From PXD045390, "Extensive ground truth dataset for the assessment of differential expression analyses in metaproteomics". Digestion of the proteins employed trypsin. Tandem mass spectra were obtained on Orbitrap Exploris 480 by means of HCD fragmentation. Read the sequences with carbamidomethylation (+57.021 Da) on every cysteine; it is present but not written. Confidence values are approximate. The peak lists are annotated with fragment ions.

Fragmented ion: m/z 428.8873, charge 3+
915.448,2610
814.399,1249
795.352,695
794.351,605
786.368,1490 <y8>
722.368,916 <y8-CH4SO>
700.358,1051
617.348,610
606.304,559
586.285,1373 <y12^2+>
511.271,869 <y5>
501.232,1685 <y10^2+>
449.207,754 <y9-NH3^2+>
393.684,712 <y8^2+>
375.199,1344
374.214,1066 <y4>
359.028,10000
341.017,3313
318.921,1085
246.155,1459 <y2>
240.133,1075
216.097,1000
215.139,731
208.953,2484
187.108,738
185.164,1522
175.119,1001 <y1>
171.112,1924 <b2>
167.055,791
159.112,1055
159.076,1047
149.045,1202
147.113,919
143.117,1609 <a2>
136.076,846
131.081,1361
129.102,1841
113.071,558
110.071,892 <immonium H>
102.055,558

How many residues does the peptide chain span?
Number of residues: 13.

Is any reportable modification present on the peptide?
Yes. Present: oxidation on M8.

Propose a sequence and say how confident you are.
LGLSQGAM[+15.9949]HGAAR [99%]

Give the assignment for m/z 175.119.
m/z 175.119 is identified as y1, representing the last residue (R), charge 1+.

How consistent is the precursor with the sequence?
By calculation the m/z is 428.8874, which means an error of -0.3 ppm.

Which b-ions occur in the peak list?
b2.